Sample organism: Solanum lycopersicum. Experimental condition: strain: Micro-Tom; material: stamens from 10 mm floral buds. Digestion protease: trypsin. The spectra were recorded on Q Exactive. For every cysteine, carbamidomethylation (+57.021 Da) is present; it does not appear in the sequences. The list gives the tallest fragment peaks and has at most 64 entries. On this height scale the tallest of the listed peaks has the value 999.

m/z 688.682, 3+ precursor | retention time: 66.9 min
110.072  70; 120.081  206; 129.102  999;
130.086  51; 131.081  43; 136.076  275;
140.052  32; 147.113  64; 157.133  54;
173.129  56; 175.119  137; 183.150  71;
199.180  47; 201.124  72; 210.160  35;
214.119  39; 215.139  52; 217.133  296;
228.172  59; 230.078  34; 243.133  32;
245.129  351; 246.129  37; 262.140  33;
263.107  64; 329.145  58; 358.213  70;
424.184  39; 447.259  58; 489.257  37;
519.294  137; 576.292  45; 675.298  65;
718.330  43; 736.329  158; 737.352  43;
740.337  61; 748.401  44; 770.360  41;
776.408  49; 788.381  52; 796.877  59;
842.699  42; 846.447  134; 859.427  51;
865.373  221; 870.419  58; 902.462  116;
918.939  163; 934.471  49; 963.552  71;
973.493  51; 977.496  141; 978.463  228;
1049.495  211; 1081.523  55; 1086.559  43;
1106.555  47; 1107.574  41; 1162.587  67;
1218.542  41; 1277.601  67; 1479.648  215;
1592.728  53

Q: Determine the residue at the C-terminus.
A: Lysine (K)

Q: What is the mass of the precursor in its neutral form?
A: (m/z − 1.00728) × 3 = 2063.024 Da.

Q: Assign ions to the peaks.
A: 129.10 y1-H2O, 978.46 y8, 865.37 y7, 1479.65 y13, 1049.50 y9, 120.08 immonium F, 918.94 y16++, 736.33 y6, 902.46 b8, 358.21 PFI internal, 1162.59 y10, 1277.60 y11, 675.30 PFISDD internal, 147.11 y1, 740.34 y13++, 228.17 b2, 796.88 y14++, 870.42 y15++, 447.26 y4, 1592.73 y14, 130.09 y1-NH3, 576.29 y5, 718.33 y6-H2O, 424.18 y7-H2O++, 210.16 b2-H2O, 262.14 y2

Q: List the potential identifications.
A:
* KVPFISDDLALECEGKDK (confidence 99%)

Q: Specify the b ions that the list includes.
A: b2 and b8.